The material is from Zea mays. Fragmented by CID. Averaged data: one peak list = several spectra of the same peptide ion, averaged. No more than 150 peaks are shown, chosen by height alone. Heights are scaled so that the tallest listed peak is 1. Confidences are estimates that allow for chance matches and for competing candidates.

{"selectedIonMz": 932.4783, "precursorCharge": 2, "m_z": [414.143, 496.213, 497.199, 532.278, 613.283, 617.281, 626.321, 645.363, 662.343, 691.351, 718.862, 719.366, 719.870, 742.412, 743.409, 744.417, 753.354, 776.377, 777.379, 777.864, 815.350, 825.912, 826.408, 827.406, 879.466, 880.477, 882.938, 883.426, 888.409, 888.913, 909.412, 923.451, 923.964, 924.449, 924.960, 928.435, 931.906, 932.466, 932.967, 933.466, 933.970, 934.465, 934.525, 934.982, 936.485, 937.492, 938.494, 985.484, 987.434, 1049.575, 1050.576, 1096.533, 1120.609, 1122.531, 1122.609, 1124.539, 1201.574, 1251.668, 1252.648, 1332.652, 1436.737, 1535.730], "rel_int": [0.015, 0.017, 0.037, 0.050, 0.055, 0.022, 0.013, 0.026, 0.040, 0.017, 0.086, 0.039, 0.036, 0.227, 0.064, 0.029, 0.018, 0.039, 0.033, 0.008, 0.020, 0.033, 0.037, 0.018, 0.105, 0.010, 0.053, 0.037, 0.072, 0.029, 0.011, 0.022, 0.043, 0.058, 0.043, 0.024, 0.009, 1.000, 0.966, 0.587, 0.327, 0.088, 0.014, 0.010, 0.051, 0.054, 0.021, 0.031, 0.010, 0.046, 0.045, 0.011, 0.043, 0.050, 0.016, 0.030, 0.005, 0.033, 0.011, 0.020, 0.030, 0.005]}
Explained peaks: 532.28 [y6] | 645.36 [y7] | 742.41 [y8] | 879.47 [y9] | 936.49 [y10] | 1049.58 [y11] | 1120.61 [y12] | 1251.67 [y13] | 626.32 [y13^2] | 1436.74 [y16] | 718.86 [y16^2] | 776.38 [y17^2] | 825.91 [y18^2] | 882.94 [y19^2] | 613.28 [b7] | 815.35 [b9] | 928.44 [b10] | 985.48 [b11] | 1122.53 [b12] | 1332.65 [b14] | 1201.57 [b13-18] | 923.45 [precursor-18^2] | 923.96 [precursor-17^2] | 932.47 [precursor^2] | 719.37 [y16^2 isotope] | 719.87 [y16^2 2nd isotope] | 743.41 [y8 isotope] | 744.42 [y8 2nd isotope] | 826.41 [y18^2 isotope] | 880.48 [y9 isotope] | 883.43 [y19^2 isotope] | 932.97 [precursor^2 isotope] | 933.47 [precursor^2 2nd isotope] | 933.97 [precursor^2 3rd isotope] | 937.49 [y10 isotope] | 938.49 [y10 2nd isotope] | 1050.58 [y11 isotope]
Candidate: VNVN(deam)GGAMALGHPLGATGAR (confidence 99%)
Modifications: deamidation on N4
Calculated monoisotopic mass: 1862.9421 Da
Bonds covered: 12 of 19